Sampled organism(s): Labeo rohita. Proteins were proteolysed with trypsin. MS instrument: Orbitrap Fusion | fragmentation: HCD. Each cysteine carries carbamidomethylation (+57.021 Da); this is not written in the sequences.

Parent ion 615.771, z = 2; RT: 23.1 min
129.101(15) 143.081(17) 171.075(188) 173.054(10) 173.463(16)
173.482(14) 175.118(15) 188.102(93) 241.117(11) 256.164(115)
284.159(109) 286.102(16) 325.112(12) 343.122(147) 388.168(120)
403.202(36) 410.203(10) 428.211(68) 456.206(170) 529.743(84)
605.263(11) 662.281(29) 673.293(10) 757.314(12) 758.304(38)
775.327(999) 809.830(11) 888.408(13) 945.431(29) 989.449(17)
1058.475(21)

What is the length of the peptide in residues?
Length: 12 residues.

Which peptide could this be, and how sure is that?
{"GDP(ox)GIP(ox)GSDNNR": "fairly confident, 90%"}

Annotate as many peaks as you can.
143.081	internal-P(ox)G-CO
171.075	internal-P(ox)G
173.054	b2
175.118	y1
284.159	internal-P(ox)GI
286.102	b3
325.112	b4-H2O
343.122	b4
388.168	y7++
403.202	y3
428.211	a5
456.206	b5
529.743	y10++
605.263	y5
662.281	y6
757.314	y7-H2O
758.304	y7-NH3
775.327	y7
888.408	y8
945.431	y9
1058.475	y10

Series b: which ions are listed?
b2, b3, b4 and b5.

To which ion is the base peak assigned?
m/z 775.327: y7, the last 7 residues (PGSDNNR), charge 1+.